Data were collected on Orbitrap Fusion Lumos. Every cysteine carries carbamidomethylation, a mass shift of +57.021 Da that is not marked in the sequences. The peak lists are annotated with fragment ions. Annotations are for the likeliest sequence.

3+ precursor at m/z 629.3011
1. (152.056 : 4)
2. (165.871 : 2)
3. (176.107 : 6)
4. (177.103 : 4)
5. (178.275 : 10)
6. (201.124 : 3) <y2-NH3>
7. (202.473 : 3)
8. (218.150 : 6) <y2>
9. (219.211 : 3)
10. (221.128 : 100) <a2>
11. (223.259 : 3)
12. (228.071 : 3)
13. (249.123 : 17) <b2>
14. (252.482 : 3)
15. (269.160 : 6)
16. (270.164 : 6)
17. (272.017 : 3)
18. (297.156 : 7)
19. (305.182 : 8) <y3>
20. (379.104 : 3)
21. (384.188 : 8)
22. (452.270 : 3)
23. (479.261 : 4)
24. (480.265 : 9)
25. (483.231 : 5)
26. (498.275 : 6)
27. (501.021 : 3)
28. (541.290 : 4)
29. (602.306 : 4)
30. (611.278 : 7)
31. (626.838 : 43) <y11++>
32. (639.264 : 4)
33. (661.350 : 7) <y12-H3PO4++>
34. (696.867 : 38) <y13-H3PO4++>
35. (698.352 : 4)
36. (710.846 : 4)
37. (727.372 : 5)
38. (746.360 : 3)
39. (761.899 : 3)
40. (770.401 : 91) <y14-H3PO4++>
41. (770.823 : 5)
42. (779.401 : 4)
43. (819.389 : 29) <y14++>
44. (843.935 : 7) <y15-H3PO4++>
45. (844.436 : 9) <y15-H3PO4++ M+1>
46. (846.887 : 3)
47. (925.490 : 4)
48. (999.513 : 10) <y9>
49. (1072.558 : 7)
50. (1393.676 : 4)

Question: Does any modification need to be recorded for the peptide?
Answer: Yes, the following: phosphorylation on S5.

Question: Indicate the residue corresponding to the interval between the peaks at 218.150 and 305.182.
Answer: The residue mass of serine (S) is 87.032, which matches the gap of 87.032.

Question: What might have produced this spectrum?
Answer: TFFAS[+79.9663]PRPSSLFYSAK (prob. 0.99)

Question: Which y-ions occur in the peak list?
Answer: y2, y3, y9, y11 and y14.

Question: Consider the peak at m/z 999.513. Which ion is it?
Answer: m/z 999.513 is due to y9, that is, the last 9 residues (PSSLFYSAK), charge 1+.